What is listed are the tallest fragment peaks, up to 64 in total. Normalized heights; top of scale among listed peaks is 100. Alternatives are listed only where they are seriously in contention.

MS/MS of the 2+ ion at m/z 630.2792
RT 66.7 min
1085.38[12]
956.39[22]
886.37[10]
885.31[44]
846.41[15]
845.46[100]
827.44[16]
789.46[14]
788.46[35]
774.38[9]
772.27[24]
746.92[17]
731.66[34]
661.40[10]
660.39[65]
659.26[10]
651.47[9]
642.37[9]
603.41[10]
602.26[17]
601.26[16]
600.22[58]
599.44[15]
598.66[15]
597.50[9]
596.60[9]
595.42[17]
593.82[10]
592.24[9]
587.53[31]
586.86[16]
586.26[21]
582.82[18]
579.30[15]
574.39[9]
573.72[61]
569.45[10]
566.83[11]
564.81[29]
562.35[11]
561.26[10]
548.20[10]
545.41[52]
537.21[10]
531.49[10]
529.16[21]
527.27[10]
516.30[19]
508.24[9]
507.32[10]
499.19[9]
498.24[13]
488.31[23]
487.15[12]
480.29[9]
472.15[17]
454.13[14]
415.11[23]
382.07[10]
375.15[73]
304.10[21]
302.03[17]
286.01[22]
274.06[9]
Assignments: 304.10 y2+, 375.15 y3+, 488.31 y4+, 545.41 y5+, 660.39 y6+, 788.46 y8+, 845.46 y9+, 516.30 y11++, 573.72 y12++, 286.01 b3+, 415.11 b4+, 472.15 b5+, 529.16 b6+, 600.22 b7+, 772.27 b9+, 885.31 b10+, 956.39 b11+, 1085.38 b12+, 527.27 y5-H2O+, 827.44 y9-H2O+, 454.13 b5-H2O+, 601.26 b7+ isotope, 661.40 y6+ isotope, 789.46 y8+ isotope, 846.41 y9+ isotope, 886.37 b10+ isotope
Proposed peptide: [Acetyl]-ADGEGGADGLAER (very strong)
Modified residues: acetylation on the N-terminus | Molecular formula: C49H78N16O23 | Monoisotopic mass: 1258.5426 Da | Precursor error: +1.0 ppm | Bond coverage: 12 of 12 | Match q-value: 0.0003 | Precursor neutral mass: 1258.544 Da | Residues the ladder does not order: none

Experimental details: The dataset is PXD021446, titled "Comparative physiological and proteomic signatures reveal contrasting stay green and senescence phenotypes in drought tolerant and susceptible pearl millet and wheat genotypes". Organisms in this study: Triticum aestivum and [Pennisetum] glaucum subsp. monodii. Comparative physiological and proteomic study of drought stress responses in drought-tolerant and susceptible genotypes of pearl millet (843-22B, ICTP8203) and wheat (White Fife, TRI 5630). Roots, leaves and seeds were collected from well-watered control and drought-stressed plants with four biological replicates per condition to define stay-green and senescence proteome signatures. Sample details: extract: total protein, SDS-PAGE pre-fractionated, in-gel tryptic digest. Digest: trypsin. Spectra were recorded on LTQ Orbitrap Elite using CID fragmentation. The fragment scans are low resolution (about ±0.5 m/z).